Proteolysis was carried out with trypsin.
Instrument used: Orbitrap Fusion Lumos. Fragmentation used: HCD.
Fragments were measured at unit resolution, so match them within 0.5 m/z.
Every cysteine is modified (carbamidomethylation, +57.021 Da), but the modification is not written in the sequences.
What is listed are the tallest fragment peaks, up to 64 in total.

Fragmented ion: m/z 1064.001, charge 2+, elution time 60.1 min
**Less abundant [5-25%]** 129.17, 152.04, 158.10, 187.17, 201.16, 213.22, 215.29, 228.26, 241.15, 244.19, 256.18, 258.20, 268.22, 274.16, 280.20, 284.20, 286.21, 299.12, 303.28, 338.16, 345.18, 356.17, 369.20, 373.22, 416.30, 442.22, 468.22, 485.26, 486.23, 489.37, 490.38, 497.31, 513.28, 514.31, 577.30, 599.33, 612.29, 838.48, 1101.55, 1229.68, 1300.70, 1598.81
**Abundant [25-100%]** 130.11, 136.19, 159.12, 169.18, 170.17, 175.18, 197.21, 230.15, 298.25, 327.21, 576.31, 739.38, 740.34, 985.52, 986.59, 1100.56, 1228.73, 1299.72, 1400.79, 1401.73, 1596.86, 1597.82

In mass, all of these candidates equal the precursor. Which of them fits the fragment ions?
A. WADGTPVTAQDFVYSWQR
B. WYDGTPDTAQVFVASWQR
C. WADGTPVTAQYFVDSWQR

Result: A, WADGTPVTAQDFVYSWQR. Matched fragment ions of the b and y series: 14 for A, 4 for B and 11 for C.

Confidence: very strong
Peak labels:
136.19,Y immonium
158.10,y1-NH3
175.18,y1
230.15,a2
241.15,b2-NH3
258.20,b2
286.21,y2-NH3
303.28,y2
345.18,a3
373.22,b3
489.37,y3
513.28,b5-H2O
576.31,y4
577.30,y4 13C
739.38,y5
838.48,y6
985.52,y7
986.59,y7 13C
1100.56,y8
1101.55,y8 13C
1228.73,y9
1229.68,y9 13C
1299.72,y10
1300.70,y10 13C
1400.79,y11
1401.73,y11 13C
1596.86,y13
1597.82,y13 13C